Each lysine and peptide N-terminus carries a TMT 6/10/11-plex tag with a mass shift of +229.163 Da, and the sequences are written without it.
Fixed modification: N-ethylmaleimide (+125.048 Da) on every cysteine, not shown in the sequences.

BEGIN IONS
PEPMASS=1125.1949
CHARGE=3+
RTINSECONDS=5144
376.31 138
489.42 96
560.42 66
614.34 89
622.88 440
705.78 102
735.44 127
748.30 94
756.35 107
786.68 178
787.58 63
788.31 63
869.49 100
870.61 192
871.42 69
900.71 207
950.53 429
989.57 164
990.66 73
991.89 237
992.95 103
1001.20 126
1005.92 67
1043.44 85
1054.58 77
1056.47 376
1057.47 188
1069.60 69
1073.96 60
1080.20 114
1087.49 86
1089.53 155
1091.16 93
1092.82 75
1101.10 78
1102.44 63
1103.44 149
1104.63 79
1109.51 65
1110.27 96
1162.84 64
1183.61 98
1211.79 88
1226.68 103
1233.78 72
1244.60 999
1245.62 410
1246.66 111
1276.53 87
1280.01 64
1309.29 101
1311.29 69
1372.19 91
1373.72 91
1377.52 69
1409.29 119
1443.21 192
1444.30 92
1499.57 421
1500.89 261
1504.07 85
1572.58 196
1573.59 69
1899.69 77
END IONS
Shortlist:
1) M[+15.9949]TEQPMM[+15.9949]CAYCVTEPSAGSDVAAIK (40%)
2) M[+15.9949]TEQPM[+15.9949]MCAYCVTEPSAGSDVAAIK (40%)
3) MTEQPM[+15.9949]M[+15.9949]CAYCVTEPSAGSDVAAIK (20%)
From protein: Medium-chain specific acyl-CoA dehydrogenase, mitochondrial (Acadm, P45952)
Protein positions: 149-173
Taxon: Mus musculus
Assigned peaks (best match):
m/z 376.31: y1
m/z 489.42: y2
m/z 560.42: y3
m/z 989.57: y8
m/z 1244.60: y11
m/z 622.88: y11^2+
m/z 1373.72: y12
m/z 735.44: b4
m/z 1110.27: b7
m/z 1572.58: b10
m/z 1899.69: b12
m/z 950.53: b12^2+
m/z 1001.20: b13^2+
m/z 1372.19: b21^2+
m/z 1443.21: b23^2+
m/z 614.34: y4-17
m/z 1043.44: y9-17
m/z 1226.68: y11-18
m/z 1311.29: y21-18^2+
m/z 991.89: b13-18^2+
m/z 1056.47: b14-18^2+
m/z 1499.57: b24^2+ or y24^2+
m/z 990.66: y8 M+1
m/z 1245.62: y11 M+1
m/z 1573.59: b10 M+1

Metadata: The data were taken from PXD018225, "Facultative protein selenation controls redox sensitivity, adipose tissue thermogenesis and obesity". The specimen is from Mus musculus. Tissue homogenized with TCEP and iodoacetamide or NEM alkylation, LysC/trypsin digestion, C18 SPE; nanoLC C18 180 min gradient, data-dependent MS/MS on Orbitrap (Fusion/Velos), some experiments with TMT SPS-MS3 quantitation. Digestion was done with trypsin. Peptides were fragmented with CID and the spectra were recorded on LTQ Orbitrap Velos. MS2 resolution: low (0.5 m/z tolerance).